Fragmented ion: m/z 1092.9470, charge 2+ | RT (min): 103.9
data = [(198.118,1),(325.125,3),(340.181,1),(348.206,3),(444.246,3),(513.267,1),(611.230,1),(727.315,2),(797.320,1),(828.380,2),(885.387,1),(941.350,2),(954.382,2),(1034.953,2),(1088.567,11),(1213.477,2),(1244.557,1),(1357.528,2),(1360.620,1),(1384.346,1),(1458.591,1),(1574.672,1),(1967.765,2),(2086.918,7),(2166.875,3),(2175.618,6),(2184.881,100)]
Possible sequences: {"PIEEEETGSGSQSGGES(+79.97)PEAK": "very likely"}
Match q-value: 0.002
Measured neutral mass: 2183.879 Da
Marked peaks: b3 at 340.18, y4 at 444.25, y5-H3PO4 at 513.27, b6 at 727.32, y7 at 797.32, b8 at 885.39, y9 at 941.35, y12 at 1213.48, y14 at 1357.53, y15-H3PO4 at 1360.62, y15 at 1458.59, b16 at 1574.67, b19 at 1967.77, parent at 2184.88

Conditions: Organism of origin: Arabidopsis thaliana. The study examines how the Raf-like kinases Raf36 and Raf22, which act downstream of SnRK2 kinases, shape abscisic acid (ABA) signalling in Arabidopsis. Phosphoproteomes of wild-type and raf22raf36-1 double mutant plants were compared to find proteins phosphorylated downstream of these kinases. For digestion, trypsin was used. These spectra were measured on TripleTOF 5600.